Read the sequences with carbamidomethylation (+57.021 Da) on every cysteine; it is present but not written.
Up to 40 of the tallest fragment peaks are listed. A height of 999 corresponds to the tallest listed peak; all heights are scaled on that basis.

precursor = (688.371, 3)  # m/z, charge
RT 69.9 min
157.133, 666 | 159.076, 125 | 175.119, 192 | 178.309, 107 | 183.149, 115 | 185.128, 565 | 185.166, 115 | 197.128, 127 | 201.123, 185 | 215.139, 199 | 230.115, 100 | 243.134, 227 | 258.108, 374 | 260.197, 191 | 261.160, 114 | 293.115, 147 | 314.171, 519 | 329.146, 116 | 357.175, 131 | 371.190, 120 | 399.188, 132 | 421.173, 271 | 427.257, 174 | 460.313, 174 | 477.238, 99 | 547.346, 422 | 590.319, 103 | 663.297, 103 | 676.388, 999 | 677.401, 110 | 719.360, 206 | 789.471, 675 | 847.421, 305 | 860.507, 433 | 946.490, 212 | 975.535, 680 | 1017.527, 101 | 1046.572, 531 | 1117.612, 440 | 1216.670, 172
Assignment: AIEIYEQVAADAIESSILK
Conf.: 50%
Could also be: AIEIYEQVAADAIESSLLK (confidence 50%)
Mass alone cannot separate the I and L versions.
Peak assignments (best match):
157.133, 666 a2 | 159.076, 125 ? | 175.119, 192 ? | 178.309, 107 ? | 183.149, 115 ? | 185.128, 565 b2 | 185.166, 115 ? | 197.128, 127 ? | 201.123, 185 internal SI | 215.139, 199 internal IE-28 | 230.115, 100 internal EQ-28 | 243.134, 227 internal IE | 258.108, 374 internal EQ | 260.197, 191 y2 | 261.160, 114 ? | 293.115, 147 internal YE | 314.171, 519 b3 | 329.146, 116 internal AADA | 357.175, 131 internal EQV | 371.190, 120 internal ADAI | 399.188, 132 ? | 421.173, 271 internal YEQ | 427.257, 174 b4 | 460.313, 174 y4 | 477.238, 99 ? | 547.346, 422 y5 | 590.319, 103 b5 | 663.297, 103 ? | 676.388, 999 y6 | 677.401, 110 ? | 719.360, 206 b6 | 789.471, 675 y7 | 847.421, 305 b7 | 860.507, 433 y8 | 946.490, 212 b8 | 975.535, 680 y9 | 1017.527, 101 b9 | 1046.572, 531 y10 | 1117.612, 440 y11 | 1216.670, 172 y12

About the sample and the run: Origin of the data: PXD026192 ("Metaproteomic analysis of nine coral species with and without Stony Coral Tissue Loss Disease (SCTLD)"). The digest was prepared with trypsin. Spectra were acquired on Orbitrap Fusion Lumos.